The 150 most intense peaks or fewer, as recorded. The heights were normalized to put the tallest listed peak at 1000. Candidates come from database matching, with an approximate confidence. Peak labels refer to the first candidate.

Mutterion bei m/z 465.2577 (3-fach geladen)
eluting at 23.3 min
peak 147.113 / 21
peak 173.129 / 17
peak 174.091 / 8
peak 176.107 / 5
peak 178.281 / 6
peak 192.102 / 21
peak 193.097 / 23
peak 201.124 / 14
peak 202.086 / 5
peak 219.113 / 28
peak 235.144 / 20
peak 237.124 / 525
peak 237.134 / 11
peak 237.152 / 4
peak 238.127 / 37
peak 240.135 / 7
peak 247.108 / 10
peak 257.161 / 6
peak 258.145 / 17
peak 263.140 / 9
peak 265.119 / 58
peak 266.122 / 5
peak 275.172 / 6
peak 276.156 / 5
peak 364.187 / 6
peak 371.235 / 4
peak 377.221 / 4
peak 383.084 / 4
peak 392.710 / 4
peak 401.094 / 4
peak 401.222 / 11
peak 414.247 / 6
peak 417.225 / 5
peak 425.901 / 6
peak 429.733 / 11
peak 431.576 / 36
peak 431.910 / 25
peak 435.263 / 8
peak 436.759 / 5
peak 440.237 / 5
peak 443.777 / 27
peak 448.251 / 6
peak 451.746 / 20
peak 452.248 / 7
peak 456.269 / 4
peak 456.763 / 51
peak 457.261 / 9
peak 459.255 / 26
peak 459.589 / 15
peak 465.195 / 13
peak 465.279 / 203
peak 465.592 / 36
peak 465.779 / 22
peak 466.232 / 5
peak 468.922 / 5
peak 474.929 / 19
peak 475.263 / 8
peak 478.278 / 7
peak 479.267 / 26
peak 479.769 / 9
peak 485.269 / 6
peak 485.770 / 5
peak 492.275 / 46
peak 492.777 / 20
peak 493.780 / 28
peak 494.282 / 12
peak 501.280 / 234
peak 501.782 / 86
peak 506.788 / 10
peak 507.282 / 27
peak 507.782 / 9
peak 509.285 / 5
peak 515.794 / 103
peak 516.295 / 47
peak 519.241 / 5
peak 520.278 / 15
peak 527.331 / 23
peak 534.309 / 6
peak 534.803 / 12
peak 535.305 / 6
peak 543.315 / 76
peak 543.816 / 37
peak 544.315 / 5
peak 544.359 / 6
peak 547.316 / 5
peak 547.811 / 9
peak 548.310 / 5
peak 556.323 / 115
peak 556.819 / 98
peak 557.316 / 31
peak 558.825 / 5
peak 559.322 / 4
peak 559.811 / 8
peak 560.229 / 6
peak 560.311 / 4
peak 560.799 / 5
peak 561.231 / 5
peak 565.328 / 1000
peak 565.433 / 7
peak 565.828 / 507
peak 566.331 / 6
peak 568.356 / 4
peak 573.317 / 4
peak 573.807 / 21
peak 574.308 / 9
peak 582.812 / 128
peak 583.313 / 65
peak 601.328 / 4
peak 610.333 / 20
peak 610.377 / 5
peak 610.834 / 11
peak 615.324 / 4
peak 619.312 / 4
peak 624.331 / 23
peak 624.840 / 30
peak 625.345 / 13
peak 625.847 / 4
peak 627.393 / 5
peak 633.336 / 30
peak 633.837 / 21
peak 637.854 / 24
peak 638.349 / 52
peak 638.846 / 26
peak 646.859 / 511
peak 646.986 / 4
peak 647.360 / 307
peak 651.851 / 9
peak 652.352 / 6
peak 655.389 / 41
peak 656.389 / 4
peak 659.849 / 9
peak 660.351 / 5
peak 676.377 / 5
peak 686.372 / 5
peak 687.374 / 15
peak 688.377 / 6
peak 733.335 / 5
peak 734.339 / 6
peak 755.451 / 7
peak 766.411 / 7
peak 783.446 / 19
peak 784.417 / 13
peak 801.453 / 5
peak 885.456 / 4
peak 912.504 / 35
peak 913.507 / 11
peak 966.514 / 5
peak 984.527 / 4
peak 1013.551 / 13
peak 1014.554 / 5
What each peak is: 147.11 is y1 | 276.16 is y2 | 520.28 is y4 | 676.38 is y5 | 515.79 is y8++ | 565.33 is y9++ | 377.22 is y9+++ | 646.86 is y10++ | 431.58 is y10+++ | 265.12 is b2 | 364.19 is b3 | 559.81 is b9++ | 624.33 is b10++ | 258.15 is y2-H2O | 912.50 is y7-NH3 | 456.27 is y7-H2O++ | 1013.55 is y8-NH3 | 506.79 is y8-H2O++ | 507.28 is y8-NH3++ | 556.32 is y9-H2O++ | 637.85 is y10-H2O++ | 638.35 is y10-NH3++ | 247.11 is b2-H2O | 615.32 is b10-H2O++ | 237.12 is a2 | 459.26 is parent-H2O+++ | 173.13 is internal VT-CO | 201.12 is internal VT | 235.14 is internal YV-CO | 263.14 is internal YV | 238.13 is a2 M+1 | 266.12 is b2 M+1 | 431.91 is y10+++ M+1 | 459.59 is parent-H2O+++ M+1 | 507.78 is y8-NH3++ M+1 | 516.30 is y8++ M+1 | 560.31 is b9++ M+1 | 565.83 is y9++ M+1 | 566.33 is y9++ M+2 | 638.85 is y10-NH3++ M+1 | 647.36 is y10++ M+1 | 913.51 is y7-NH3 M+1 | 1014.55 is y8-NH3 M+1
Putative peptide: TYVTPRRPFEK (0.99)
Formula: C64H100N18O17 | Calculated mass: 1392.7514 Da | Share of listed intensity explained: 65% | Backbone bonds with an ion: 7 of 10 | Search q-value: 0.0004 | Precursor neutral mass: 1392.751 Da

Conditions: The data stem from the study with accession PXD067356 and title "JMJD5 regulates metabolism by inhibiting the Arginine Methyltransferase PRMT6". Organisms in this study: Homo sapiens and Mus musculus. The sample: genotype: JMJD5 wild type. The peptides result from digestion with trypsin. Instrument: Orbitrap Fusion Lumos (fragmentation by HCD).